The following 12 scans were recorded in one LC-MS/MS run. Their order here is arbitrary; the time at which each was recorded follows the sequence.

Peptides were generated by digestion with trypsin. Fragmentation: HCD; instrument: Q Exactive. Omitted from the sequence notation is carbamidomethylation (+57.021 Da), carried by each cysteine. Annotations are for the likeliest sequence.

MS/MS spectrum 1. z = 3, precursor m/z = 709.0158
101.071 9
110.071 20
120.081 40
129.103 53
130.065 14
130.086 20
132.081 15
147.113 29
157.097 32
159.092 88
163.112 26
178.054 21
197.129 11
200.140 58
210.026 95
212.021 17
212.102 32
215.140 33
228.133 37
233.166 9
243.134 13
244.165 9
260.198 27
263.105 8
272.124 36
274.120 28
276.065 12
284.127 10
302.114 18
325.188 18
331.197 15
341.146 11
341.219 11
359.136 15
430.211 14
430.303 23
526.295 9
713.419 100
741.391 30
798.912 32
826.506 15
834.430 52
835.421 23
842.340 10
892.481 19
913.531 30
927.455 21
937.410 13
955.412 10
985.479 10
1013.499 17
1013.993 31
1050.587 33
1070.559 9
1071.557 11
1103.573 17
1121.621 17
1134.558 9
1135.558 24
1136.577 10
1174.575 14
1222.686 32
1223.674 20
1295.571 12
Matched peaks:
110.071: imm H
129.103: a2
130.086: y1-NH3
147.113: y1
157.097: b2
159.092: imm W
260.198: y2
272.124: b3
274.120: internal-DW-CO
276.065: internal-DC
284.127: internal-PGE
302.114: internal-DW
341.146: internal-PGEG
359.136: internal-GDW
430.303: y4
713.419: y7
741.391: y14++
798.912: y15++
826.506: y8
834.430: y16++
913.531: y9
927.455: y17++
1013.499: y19++
1013.993: y19++ iso1
1050.587: y10
1121.621: y11
1222.686: y12
Matches:
  VGDWADCVTAHSLPGEGILK [confident]
Recorded at 51.7 min

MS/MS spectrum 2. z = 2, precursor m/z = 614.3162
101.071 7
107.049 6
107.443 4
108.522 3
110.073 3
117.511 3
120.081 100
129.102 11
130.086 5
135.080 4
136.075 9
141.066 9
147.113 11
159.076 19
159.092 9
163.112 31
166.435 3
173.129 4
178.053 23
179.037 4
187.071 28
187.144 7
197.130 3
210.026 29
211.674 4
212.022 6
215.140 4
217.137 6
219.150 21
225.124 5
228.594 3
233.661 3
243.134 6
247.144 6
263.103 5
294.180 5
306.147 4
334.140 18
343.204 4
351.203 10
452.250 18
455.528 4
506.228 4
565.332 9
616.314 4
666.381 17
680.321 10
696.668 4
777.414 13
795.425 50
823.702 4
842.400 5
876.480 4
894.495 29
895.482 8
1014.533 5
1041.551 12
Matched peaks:
120.081: imm F
129.102: y1-H2O
130.086: y1-NH3
147.113: y1
159.076: a2
187.071: b2
187.144: internal-TL-CO
197.130: internal-TL-H2O
215.140: internal-TL
219.150: internal-FV-CO
247.144: internal-FV
294.180: y2
306.147: a3
334.140: b3
351.203: y3
452.250: y4
565.332: y5
666.381: y6
777.414: y7-H2O
795.425: y7
876.480: y8-H2O
894.495: y8
1041.551: y9
Matches:
  GEFVETLTGFK [confident]
Recorded at 51.1 min

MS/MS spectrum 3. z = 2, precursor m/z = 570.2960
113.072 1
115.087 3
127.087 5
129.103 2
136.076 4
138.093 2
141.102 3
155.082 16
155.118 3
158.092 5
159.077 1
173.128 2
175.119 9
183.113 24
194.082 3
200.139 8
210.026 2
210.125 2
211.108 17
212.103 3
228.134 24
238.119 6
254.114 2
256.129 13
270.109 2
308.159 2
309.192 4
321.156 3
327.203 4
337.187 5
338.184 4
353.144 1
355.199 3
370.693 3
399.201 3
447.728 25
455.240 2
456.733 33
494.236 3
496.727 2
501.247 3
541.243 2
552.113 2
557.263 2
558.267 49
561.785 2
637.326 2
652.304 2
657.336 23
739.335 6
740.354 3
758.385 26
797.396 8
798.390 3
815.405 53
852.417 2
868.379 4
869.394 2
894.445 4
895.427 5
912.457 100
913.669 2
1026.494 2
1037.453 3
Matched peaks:
127.087: internal-PG-CO
136.076: imm Y
155.082: internal-PG
158.092: y1-NH3
159.077: internal-GT
175.119: y1
200.139: a2
210.125: b2-H2O
211.108: b2-NH3
212.103: internal-NP
228.134: b2
238.119: internal-PGT-H2O
256.129: internal-PGT
308.159: b3-NH3
321.156: y2-NH3
338.184: y2
355.199: internal-PGTV
370.693: y6-H2O++
399.201: y7-H2O++
447.728: y8-H2O++
456.733: y8++
501.247: y3
541.243: y4-NH3
558.267: y4
561.785: precursor-NH3++
657.336: y5
758.385: y6
797.396: y7-H2O
815.405: y7
894.445: y8-H2O
895.427: y8-NH3
912.457: y8
1026.494: y9
Matches:
  LNPGTVGYYR [confident]
Recorded at 37.8 min

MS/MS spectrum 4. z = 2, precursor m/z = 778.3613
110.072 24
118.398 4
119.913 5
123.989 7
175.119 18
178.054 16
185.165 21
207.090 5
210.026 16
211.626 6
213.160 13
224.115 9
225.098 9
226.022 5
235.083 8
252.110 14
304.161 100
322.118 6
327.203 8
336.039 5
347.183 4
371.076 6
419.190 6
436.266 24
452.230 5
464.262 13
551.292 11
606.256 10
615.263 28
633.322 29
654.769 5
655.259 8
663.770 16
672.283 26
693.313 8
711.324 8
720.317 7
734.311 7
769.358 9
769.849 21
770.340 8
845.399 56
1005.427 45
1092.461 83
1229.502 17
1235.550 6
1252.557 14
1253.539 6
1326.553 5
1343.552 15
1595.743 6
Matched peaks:
110.072: imm H
175.119: y1
185.165: a2
213.160: b2
224.115: internal-NH-CO
225.098: internal-HS
252.110: internal-NH
304.161: y2
327.203: b3
419.190: y3
436.266: a4
464.262: b4
551.292: b5
606.256: y10-H2O++
615.263: y10++
633.322: y5
663.770: y11-NH3++
672.283: y11++
693.313: b6-H2O
711.324: b6
720.317: y12-NH3++
769.358: precursor-H2O++
769.849: precursor-NH3++
845.399: y7
1005.427: y8
1092.461: y9
1229.502: y10
1235.550: b11-NH3
1252.557: b11
1326.553: y11-NH3
1343.552: y11
Matches:
  VINHSCPDTIDER [confident]
Recorded at 29.6 min

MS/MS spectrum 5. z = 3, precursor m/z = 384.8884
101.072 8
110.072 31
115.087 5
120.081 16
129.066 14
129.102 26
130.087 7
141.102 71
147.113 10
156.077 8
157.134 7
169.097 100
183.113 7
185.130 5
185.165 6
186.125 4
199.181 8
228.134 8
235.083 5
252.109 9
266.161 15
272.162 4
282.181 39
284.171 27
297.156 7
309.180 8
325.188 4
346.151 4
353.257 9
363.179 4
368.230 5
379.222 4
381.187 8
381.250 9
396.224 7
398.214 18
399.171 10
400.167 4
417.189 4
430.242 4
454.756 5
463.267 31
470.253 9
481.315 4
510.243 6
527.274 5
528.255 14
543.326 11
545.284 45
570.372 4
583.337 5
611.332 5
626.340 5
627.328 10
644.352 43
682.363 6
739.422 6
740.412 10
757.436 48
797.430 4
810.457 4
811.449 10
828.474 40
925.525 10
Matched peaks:
101.072: a2
110.072: imm H
120.081: imm F
129.066: b2
129.102: y1-H2O
130.087: y1-NH3
141.102: internal-PA-CO
147.113: y1
157.134: internal-AL-CO
169.097: internal-PA
185.130: internal-AL
228.134: b3
252.109: internal-NH
266.161: y2-H2O
282.181: internal-PAL
284.171: y2
309.180: y8+++
325.188: b4
368.230: a5
379.222: y6++
381.187: y3-NH3
381.250: internal-VPAL
396.224: b5
398.214: y3
454.756: y8-NH3++
463.267: y8++
527.274: y4-H2O
528.255: y4-NH3
545.284: y4
627.328: y5-NH3
644.352: y5
740.412: y6-NH3
757.436: y6
811.449: y7-NH3
828.474: y7
925.525: y8
Matches:
  AGVPALVFNHK [confident]
Recorded at 40.5 min

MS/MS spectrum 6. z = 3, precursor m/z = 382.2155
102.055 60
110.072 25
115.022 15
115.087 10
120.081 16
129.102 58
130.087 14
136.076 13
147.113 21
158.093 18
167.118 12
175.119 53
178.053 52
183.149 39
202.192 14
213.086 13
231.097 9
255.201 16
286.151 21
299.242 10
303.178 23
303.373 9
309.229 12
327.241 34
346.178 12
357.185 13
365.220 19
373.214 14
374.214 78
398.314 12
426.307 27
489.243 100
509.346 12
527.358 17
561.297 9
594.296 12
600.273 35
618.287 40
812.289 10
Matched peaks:
102.055: imm E
158.093: y1-NH3
175.119: y1
213.086: internal-TE-H2O
231.097: internal-TE
286.151: y2-NH3
299.242: a3
303.178: y2
309.229: b3-H2O
327.241: b3
357.185: y3-NH3
374.214: y3
398.314: a4
426.307: b4
489.243: y4
509.346: b5-H2O
527.358: b5
600.273: y5-H2O
618.287: y5
Matches:
  KVVVTEDAQR [confident]
Recorded at 26.5 min

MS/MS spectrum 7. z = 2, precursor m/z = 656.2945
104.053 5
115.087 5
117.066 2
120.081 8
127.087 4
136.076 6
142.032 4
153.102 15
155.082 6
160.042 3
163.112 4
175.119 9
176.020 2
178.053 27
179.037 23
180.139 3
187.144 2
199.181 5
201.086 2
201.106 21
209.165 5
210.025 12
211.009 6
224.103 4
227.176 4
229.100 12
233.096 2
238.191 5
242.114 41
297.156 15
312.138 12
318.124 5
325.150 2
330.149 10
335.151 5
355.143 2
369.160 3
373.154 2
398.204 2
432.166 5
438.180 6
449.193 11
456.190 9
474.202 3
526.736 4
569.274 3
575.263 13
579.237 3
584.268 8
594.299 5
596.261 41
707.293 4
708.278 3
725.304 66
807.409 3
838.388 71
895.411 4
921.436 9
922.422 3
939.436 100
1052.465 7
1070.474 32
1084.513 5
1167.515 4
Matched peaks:
104.053: imm M
117.066: a2
120.081: imm F
127.087: internal-GP-CO
155.082: internal-GP
175.119: y1
201.106: internal-PM-CO
224.103: b3-H2O
229.100: internal-PM
233.096: internal-MT
242.114: b3
312.138: internal-PMT-H2O
318.124: y2-NH3
330.149: internal-PMT
335.151: y2
355.143: b4-H2O
373.154: b4
432.166: y3-NH3
449.193: y3
456.190: b5-H2O
474.202: b5
526.736: y8-H2O++
569.274: b6-H2O
575.263: y9-H2O++
579.237: y4-NH3
584.268: y9++
596.261: y4
707.293: y5-H2O
708.278: y5-NH3
725.304: y5
838.388: y6
939.436: y7
1052.465: y8-H2O
1070.474: y8
Matches:
  SGPMTLEFNCR [confident]
Recorded at 44.8 min

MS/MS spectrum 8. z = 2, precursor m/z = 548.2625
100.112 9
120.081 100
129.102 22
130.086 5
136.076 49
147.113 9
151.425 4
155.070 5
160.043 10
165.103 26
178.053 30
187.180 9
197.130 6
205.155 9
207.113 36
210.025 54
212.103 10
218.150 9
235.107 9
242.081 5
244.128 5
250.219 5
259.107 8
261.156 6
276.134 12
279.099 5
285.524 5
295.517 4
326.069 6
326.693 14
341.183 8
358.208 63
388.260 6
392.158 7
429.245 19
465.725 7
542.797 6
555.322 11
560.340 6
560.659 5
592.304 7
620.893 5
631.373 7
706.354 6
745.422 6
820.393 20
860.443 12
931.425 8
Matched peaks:
120.081: imm F
129.102: y1-H2O
130.086: y1-NH3
136.076: imm Y
147.113: y1
212.103: internal-PN
244.128: y2-NH3
259.107: b2-NH3
261.156: y2
276.134: b2
341.183: y3-NH3
358.208: y3
392.158: internal-NNY
429.245: y4
592.304: y5
706.354: y6
820.393: y7
931.425: y8-NH3
Matches:
  FQNNYAPNK [confident]
Likely interfering peptide: AYDNATAAVAK (2+, m/z 547.78): y2 218.150, b2 235.107, y6 560.340, y7 631.373, y8 745.422, y9 860.443
Recorded at 30.2 min

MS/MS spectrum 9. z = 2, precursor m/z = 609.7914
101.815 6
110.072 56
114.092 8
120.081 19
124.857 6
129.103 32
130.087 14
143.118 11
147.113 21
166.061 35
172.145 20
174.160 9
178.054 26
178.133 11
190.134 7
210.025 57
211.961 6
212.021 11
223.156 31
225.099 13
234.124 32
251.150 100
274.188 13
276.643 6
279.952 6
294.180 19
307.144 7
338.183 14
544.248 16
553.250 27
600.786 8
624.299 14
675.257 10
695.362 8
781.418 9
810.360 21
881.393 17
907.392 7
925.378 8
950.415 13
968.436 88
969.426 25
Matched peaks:
110.072: imm H
120.081: imm F
129.103: y1-H2O
130.087: y1-NH3
147.113: y1
223.156: a2
225.099: internal-HS
251.150: b2
294.180: y2
338.183: b3
544.248: y10-H2O++
553.250: y10++
600.786: precursor-H2O++
624.299: y5
810.360: y7
881.393: y8
907.392: b9-H2O
950.415: y9-H2O
968.436: y9
Matches:
  LHSAGESNEFK [confident]
Recorded at 27.3 min

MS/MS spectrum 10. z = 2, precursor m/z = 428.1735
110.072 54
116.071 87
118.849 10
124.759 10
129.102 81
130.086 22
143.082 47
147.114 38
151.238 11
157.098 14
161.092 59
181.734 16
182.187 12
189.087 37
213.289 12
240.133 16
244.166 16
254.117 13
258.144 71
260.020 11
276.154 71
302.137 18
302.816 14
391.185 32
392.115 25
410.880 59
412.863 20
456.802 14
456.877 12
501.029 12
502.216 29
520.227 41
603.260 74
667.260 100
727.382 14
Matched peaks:
129.102: y1-H2O
130.086: y1-NH3
147.114: y1
161.092: a2
189.087: b2
258.144: y2-H2O
276.154: y2
391.185: y3
392.115: internal-M[+15.9949]ED
502.216: y4-H2O
520.227: y4
603.260: y5-CH4SO
667.260: y5
Matches:
  STM[+15.9949]EDEK [confident]
Recorded at 22.3 min

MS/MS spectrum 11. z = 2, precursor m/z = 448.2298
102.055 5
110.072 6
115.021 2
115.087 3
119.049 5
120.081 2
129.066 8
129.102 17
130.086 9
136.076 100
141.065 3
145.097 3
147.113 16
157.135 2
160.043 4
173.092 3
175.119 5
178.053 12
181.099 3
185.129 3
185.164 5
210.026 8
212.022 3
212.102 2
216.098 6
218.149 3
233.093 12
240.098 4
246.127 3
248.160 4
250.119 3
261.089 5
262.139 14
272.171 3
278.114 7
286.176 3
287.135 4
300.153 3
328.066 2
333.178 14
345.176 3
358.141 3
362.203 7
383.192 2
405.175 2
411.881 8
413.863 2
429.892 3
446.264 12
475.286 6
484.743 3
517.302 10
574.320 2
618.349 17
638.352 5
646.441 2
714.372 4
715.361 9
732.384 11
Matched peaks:
129.102: y1-H2O
130.086: y1-NH3
136.076: imm Y
145.097: internal-TA-CO
147.113: y1
157.135: internal-AL-CO
173.092: internal-TA
185.129: internal-AL
216.098: internal-NT
250.119: a2
261.089: b2-NH3
262.139: y2
278.114: b2
286.176: internal-TAL
287.135: internal-NTA
333.178: y3
446.264: y4
517.302: y5
618.349: y6
714.372: y7-H2O
715.361: y7-NH3
732.384: y7
Matches:
  YNTALADK [confident]
Recorded at 30.0 min

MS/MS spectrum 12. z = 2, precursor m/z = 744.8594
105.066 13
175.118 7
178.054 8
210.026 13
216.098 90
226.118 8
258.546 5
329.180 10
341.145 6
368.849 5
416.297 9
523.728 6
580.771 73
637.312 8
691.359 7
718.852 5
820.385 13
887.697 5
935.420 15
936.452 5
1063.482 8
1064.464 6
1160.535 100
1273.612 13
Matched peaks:
175.118: y1
216.098: b2
226.118: internal-PQ
329.180: b3
341.145: internal-PQD
416.297: y3
523.728: y8-NH3++
580.771: y9++
637.312: y10++
691.359: y5
820.385: y6
935.420: y7
1063.482: y8
1160.535: y9
1273.612: y10
Matches:
  SQLPQDECDKLR [confident]
Recorded at 31.7 min